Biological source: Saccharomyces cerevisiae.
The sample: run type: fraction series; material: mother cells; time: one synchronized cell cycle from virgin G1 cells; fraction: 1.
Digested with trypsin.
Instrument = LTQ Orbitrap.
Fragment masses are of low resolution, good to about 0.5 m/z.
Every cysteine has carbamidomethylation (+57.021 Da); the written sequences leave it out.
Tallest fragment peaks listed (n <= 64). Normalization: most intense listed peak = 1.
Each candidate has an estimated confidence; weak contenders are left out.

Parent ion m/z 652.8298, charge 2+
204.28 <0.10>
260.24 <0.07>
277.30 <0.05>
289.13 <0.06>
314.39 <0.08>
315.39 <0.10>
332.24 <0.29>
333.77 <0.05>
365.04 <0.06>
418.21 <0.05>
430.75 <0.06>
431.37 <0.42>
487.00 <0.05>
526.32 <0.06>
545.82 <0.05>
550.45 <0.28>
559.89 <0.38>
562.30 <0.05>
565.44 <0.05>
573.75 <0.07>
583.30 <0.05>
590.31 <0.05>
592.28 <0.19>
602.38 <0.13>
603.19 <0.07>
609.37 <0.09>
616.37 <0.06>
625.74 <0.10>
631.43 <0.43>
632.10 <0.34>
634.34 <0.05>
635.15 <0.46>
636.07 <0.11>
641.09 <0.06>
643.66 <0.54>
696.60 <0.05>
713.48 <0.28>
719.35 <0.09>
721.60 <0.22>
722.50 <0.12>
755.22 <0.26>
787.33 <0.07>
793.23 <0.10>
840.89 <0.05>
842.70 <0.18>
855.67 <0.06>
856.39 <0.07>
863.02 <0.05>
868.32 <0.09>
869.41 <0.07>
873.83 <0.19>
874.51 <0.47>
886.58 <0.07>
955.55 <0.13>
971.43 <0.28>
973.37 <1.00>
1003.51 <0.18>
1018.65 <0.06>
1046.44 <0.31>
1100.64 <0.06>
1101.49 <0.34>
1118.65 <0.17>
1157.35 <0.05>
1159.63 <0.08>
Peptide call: DAFEEYLVQGK(+6) (high)
Mods: a heavy SILAC label on K11
Formula: C53[13C]6H87N13O20
Calculated monoisotopic mass: 1303.6392 Da
Bond coverage: 6 of 10
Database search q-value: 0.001
Species: Saccharomyces cerevisiae
Observed mass: 1303.645 Da
Ion assignments:
204.28 <0.10> [unknown]
260.24 <0.07> [unknown]
277.30 <0.05> [unknown]
289.13 <0.06> [unknown]
314.39 <0.08> [unknown]
315.39 <0.10> [unknown]
332.24 <0.29> [unknown]
333.77 <0.05> [unknown]
365.04 <0.06> [unknown]
418.21 <0.05> [unknown]
430.75 <0.06> [unknown]
431.37 <0.42> [unknown]
487.00 <0.05> [unknown]
526.32 <0.06> [unknown]
545.82 <0.05> [unknown]
550.45 <0.28> [y5]
559.89 <0.38> [y9++]
562.30 <0.05> [unknown]
565.44 <0.05> [unknown]
573.75 <0.07> [unknown]
583.30 <0.05> [unknown]
590.31 <0.05> [unknown]
592.28 <0.19> [b5]
602.38 <0.13> [unknown]
603.19 <0.07> [unknown]
609.37 <0.09> [unknown]
616.37 <0.06> [unknown]
625.74 <0.10> [unknown]
631.43 <0.43> [unknown]
632.10 <0.34> [unknown]
634.34 <0.05> [unknown]
635.15 <0.46> [unknown]
636.07 <0.11> [unknown]
641.09 <0.06> [unknown]
643.66 <0.54> [p-H2O++]
696.60 <0.05> [unknown]
713.48 <0.28> [y6]
719.35 <0.09> [unknown]
721.60 <0.22> [unknown]
722.50 <0.12> [unknown]
755.22 <0.26> [b6]
787.33 <0.07> [unknown]
793.23 <0.10> [unknown]
840.89 <0.05> [unknown]
842.70 <0.18> [y7]
855.67 <0.06> [unknown]
856.39 <0.07> [unknown]
863.02 <0.05> [unknown]
868.32 <0.09> [b7]
869.41 <0.07> [unknown]
873.83 <0.19> [unknown]
874.51 <0.47> [unknown]
886.58 <0.07> [unknown]
955.55 <0.13> [unknown]
971.43 <0.28> [y8]
973.37 <1.00> [unknown]
1003.51 <0.18> [unknown]
1018.65 <0.06> [unknown]
1046.44 <0.31> [unknown]
1100.64 <0.06> [y9-H2O]
1101.49 <0.34> [unknown]
1118.65 <0.17> [y9]
1157.35 <0.05> [unknown]
1159.63 <0.08> [unknown]